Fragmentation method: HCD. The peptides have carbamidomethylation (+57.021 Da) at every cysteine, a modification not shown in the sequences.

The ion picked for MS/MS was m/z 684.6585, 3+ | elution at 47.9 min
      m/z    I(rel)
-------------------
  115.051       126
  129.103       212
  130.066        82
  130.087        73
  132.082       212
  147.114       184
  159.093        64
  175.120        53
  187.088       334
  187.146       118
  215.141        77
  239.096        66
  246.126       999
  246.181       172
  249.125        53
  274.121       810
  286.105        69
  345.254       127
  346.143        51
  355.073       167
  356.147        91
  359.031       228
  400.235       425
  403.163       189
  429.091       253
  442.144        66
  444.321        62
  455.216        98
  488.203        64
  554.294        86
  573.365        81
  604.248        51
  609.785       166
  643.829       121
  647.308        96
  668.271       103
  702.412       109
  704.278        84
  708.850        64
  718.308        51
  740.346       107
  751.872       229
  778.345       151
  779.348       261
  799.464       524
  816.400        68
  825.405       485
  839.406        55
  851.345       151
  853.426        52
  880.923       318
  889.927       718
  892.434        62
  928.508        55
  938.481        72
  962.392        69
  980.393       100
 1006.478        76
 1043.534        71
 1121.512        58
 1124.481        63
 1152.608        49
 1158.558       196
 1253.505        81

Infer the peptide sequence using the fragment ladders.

Precursor at m/z 684.6585 and 3+, hence neutral mass 2050.954 Da.

Here is the y series, read from the C-terminus and starting from water plus a proton (19.018):
y1 147.114: +128.096 = K
y2 246.181: +99.067 = V
y3 345.254: +99.073 = V
y4 444.321: +99.067 = V
y5 573.365: +129.044 = E
y6 702.412: +129.047 = E
y7 799.464: +97.052 = P
y8 928.508: +129.044 = E
y9 1043.534: +115.026 = D
y10 1158.558: +115.024 = D
MH+ minus the last y ion: 893.40 = a gap (residues unknown)

In the b series, reading runs from the N-terminus and begins at a proton (1.007):
b2 274.121: +273.114 = possibly C(+57.02) + L/I, or S + W
b3 403.163: +129.042 = E
b ion 1253.505: +850.342 = a gap (residues unknown)

From b 403.163, y 1158.558 and the neutral mass: 491.25 = a gap (residues unknown)

That gives (273.114 Da)E(491.25 Da)DDEPEEVVVK; these steps do not settle the rest.

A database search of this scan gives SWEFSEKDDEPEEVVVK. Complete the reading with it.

SW weighs 273.111, for the gap of 273.114.
FSEK weighs 491.238, for the gap of 491.25.
Peptide mass: 2050.937 Da (calculated).

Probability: 0.99
Peak assignments: 147.114 = y1, 246.181 = y2, 345.254 = y3, 444.321 = y4, 573.365 = y5, 702.412 = y6, 799.464 = y7, 400.235 = y7^2, 928.508 = y8, 1043.534 = y9, 1158.558 = y10, 643.829 = y11^2, 751.872 = y13^2, 825.405 = y14^2, 889.927 = y15^2, 274.121 = b2, 403.163 = b3, 1253.505 = b10, 129.103 = y1-H2O, 130.087 = y1-NH3, 816.400 = y14-H2O^2, 880.923 = y15-H2O^2, 246.126 = a2, 356.147 = int(EPE), 455.216 = int(PEEV), 488.203 = int(EKDD), 159.093 = immonium W